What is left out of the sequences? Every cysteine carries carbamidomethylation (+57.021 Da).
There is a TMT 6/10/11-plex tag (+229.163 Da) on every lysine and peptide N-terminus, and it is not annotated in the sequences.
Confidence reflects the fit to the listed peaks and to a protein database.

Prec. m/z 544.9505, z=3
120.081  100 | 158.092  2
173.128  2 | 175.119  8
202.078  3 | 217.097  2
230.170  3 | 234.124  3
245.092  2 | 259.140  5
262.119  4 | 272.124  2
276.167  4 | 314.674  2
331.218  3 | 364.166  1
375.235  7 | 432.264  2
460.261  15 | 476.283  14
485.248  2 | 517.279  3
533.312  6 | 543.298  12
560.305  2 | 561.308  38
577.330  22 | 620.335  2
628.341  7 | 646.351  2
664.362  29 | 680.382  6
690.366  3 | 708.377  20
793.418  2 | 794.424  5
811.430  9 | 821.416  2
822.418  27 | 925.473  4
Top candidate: TETFNFSTTVTR
Confidence in the match: near certain
Precursor mass error: -3.7 ppm | Matched intensity: 93% | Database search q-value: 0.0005 | Protein: TonB-dependent siderophore receptor (EU348_12360, A0A411DNI3) | Position in protein: 290-301 | Observed mass: 1631.830 Da | Residues the ladder does not order: none
Fragment matches:
- imm. F, 120.081
- y1-17, 158.092
- y1, 175.119
- tag ion, 230.170
- int. FN-28, 234.124
- y2-17, 259.140
- int. FN, 262.119
- y2, 276.167
- b1, 331.218
- y3, 375.235
- a2, 432.264
- b2, 460.261
- y4, 476.283
- a3, 533.312
- b3-18, 543.298
- y5-17, 560.305
- b3, 561.308
- y5, 577.330
- y6-18, 646.351
- y6, 664.362
- a4, 680.382
- b4-18, 690.366
- b4, 708.377
- y7-18, 793.418
- a5, 794.424
- y7, 811.430
- b5, 822.418
- y8, 925.473

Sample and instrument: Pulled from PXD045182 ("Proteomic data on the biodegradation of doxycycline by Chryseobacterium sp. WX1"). The sample was prepared from Chryseobacterium sp. P567. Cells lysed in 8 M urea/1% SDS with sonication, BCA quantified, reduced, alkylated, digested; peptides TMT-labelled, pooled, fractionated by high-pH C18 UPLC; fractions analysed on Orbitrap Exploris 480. Recorded for this sample: strain: WX1; material: cells; time: 24 h; medium: doxycycline degradation medium. enzyme=trypsin. Instrument used: Orbitrap Exploris 480. Fragmentation used: HCD.